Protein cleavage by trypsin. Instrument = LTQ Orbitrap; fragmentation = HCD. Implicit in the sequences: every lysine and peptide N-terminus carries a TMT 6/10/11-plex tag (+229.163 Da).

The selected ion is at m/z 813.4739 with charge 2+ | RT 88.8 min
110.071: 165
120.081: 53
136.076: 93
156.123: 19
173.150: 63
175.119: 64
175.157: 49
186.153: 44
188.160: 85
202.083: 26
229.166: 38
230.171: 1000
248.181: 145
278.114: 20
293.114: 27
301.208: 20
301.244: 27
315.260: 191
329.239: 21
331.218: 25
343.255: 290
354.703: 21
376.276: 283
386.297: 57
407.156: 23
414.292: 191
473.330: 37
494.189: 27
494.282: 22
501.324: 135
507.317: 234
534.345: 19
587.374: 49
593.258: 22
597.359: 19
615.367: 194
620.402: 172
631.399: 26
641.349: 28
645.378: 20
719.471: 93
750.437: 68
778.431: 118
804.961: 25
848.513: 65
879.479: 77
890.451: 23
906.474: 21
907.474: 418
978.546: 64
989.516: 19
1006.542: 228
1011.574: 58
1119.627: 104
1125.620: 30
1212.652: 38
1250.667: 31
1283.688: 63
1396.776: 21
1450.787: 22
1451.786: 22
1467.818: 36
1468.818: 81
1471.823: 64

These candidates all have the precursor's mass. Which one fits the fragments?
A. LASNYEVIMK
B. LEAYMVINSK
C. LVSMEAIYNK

Choice A, LASNYEVIMK. b and y ions matched to peaks: 18 for A, 4 for B and 4 for C.

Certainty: 0.99
Peaks accounted for: y(1) = 376.276; y(2) = 507.317; y(3) = 620.402; y(4) = 719.471; y(5) = 848.513; y(6) = 1011.574; y(7) = 1125.620; y(8) = 1212.652; y(9) = 1283.688; b(1) = 343.255; b(2) = 414.292; b(3) = 501.324; b(4) = 615.367; b(5) = 778.431; b(6) = 907.474; b(7) = 1006.542; b(8) = 1119.627; b(9) = 1250.667; b(4)-H2O = 597.359; b(6)-NH3 = 890.451; b(7)-NH3 = 989.516; a(1) = 315.260; a(2) = 386.297; a(3) = 473.330; a(4) = 587.374; a(5) = 750.437; a(6) = 879.479; a(7) = 978.546; parent-NH3 2+ = 804.961; internal SN = 202.083; internal NY = 278.114; internal YE = 293.114; internal NYE = 407.156; internal SNYE = 494.189; immonium Y = 136.076; tag ion = 230.171